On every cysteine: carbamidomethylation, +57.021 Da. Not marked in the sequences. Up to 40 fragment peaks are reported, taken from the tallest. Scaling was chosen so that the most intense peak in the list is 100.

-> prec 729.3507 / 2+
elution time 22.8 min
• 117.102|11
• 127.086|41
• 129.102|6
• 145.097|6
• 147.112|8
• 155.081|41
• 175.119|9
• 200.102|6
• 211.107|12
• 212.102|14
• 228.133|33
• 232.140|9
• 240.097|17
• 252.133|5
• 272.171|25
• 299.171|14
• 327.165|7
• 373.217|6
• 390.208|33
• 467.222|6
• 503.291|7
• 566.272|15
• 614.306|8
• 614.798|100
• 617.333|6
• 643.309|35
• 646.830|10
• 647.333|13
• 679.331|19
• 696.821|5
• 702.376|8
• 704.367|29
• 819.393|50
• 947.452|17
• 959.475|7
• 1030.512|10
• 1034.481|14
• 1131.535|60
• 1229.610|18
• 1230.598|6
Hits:
- ATGPPSQN[Deamidated]SNIGTGR | almost certain, 99%
Chemical formula: C58H96N20O24 | Calculated monoisotopic mass: 1456.6906 Da | Mass error: -2.6 ppm | From protein: G patch domain-containing protein 8 (GPATCH8, Q9UKJ3) | Species: Homo sapiens | Order not fixed by the main ion series: A1-T2, G12-T13
Labelled peaks:
145.10 a2
155.08 b2-18
175.12 y1
212.10 b3-18
228.13 int NI
232.14 y2
252.13 int GPP
299.17 a4
327.17 b4
390.21 y4
503.29 y5
566.27 y11^2+
614.80 y12^2+
617.33 y6
643.31 y13^2+
704.37 y7
819.39 y8
947.45 y9
1034.48 y10
1131.54 y11

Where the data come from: This sample is of Homo sapiens origin. Protease: trypsin. The experiment used HCD for fragmentation.